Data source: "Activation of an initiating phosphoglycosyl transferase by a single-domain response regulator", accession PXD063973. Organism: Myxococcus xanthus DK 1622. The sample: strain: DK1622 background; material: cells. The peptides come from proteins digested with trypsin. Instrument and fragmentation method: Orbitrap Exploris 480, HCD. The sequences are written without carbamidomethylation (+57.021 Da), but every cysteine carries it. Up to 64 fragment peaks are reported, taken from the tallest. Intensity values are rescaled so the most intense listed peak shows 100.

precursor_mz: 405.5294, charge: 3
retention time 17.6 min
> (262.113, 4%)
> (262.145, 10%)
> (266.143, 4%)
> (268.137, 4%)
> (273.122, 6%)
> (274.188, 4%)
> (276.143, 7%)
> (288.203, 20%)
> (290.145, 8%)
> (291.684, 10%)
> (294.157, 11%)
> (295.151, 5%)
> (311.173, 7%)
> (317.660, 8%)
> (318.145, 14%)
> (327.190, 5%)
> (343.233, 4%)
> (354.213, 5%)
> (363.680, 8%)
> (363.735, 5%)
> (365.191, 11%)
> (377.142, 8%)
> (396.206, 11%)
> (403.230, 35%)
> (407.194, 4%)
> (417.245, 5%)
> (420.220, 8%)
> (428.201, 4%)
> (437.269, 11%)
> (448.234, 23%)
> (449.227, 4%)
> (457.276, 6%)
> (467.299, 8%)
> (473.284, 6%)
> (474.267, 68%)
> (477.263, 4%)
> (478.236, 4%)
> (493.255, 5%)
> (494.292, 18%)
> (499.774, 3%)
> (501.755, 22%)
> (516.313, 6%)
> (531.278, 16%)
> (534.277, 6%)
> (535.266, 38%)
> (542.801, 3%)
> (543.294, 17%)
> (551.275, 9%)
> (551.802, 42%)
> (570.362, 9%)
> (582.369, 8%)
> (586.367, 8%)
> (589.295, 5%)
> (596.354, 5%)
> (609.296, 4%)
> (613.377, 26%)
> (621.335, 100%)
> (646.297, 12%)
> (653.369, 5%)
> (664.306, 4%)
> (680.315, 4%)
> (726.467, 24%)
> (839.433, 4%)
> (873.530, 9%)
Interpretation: GVHAWESCLR 99%
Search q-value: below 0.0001
Source protein: Ser/Thr protein phosphatase family protein (MXAN_6105, Q1CZD3)
Protein's organism: Myxococcus xanthus
Precursor neutral mass: 1213.566 Da
Matched peaks:
268.137	y4²⁺
276.143	b5²⁺
288.203	y2
294.157	b3
365.191	b4
448.234	y3
535.266	y4
551.275	b5
646.297	y5-H2O
664.306	y5
680.315	b6
Another precursor seems to contribute: LDNFINRPVK, charge 3, m/z 405.90; its peaks: y3 343.233, y5 613.377, y6 726.467, y7 873.530